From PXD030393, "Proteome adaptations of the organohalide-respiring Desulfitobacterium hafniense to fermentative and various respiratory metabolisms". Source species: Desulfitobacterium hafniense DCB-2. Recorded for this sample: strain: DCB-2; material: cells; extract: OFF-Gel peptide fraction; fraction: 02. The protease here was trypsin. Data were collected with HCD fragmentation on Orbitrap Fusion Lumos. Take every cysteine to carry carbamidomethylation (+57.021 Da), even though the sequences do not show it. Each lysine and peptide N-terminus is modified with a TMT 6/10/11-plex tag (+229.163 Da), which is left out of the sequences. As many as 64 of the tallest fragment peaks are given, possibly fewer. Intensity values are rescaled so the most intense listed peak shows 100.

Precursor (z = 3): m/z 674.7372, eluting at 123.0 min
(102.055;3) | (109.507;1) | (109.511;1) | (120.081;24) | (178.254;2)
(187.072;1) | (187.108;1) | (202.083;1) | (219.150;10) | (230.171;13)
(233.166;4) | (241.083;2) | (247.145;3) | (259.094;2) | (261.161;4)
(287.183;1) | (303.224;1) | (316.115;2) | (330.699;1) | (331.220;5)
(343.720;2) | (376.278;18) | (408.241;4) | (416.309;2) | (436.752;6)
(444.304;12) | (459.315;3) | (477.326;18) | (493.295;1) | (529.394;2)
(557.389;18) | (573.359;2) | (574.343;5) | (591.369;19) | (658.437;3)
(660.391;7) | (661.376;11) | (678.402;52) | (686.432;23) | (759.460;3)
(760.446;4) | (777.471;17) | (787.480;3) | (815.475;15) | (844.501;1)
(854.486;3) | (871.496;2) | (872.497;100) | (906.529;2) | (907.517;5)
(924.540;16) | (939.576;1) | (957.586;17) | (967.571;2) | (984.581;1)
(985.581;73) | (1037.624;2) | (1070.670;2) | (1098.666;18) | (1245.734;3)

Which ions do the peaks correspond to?
102.055 = imm(E) | 120.081 = imm(F) | 187.072 = int EG | 187.108 = int VS | 202.083 = int SN | 219.150 = int FV-CO | 230.171 = cleaved tag | 233.166 = int IF-CO | 241.083 = int EE-H2O | 247.145 = int FV | 259.094 = int EE | 261.161 = int IF | 287.183 = y3-H2O++ | 303.224 = a1+ | 316.115 = int EEG | 330.699 = y4-H2O++ | 331.220 = b1+ | 376.278 = y1+ | 416.309 = a2+ | 444.304 = b2+ | 459.315 = y2-H2O+ | 477.326 = y2+ | 529.394 = a3+ | 557.389 = b3+ | 573.359 = y3-H2O+ | 574.343 = y3-NH3+ | 591.369 = y3+ | 658.437 = a4+ | 660.391 = y4-H2O+ | 661.376 = y4-NH3+ | 678.402 = y4+ | 686.432 = b4+ | 759.460 = y5-H2O+ | 760.446 = y5-NH3+ | 777.471 = y5+ | 787.480 = a5+ | 815.475 = b5+ | 844.501 = a6+ | 854.486 = b6-H2O+ | 872.497 = b6+ | 906.529 = y6-H2O+ | 907.517 = y6-NH3+ | 924.540 = y6+ | 957.586 = a7+ | 967.571 = b7-H2O+ | 985.581 = b7+ | 1037.624 = y7+ | 1070.670 = a8+ | 1098.666 = b8+ | 1245.734 = b9+

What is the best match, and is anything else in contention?
  TLLEEGLIFVSNTK, 0.99

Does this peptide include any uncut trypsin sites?
No, none.

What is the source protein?
Putative cell wall binding repeat 2-containing protein (Dhaf_4483, B8FWI6), residues 543 to 556.

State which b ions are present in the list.
b1, b2, b3, b4, b5, b6, b7, b8 and b9.

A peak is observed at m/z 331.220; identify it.
The peak at m/z 331.220 is b1+: the first residue (T), charge 1+.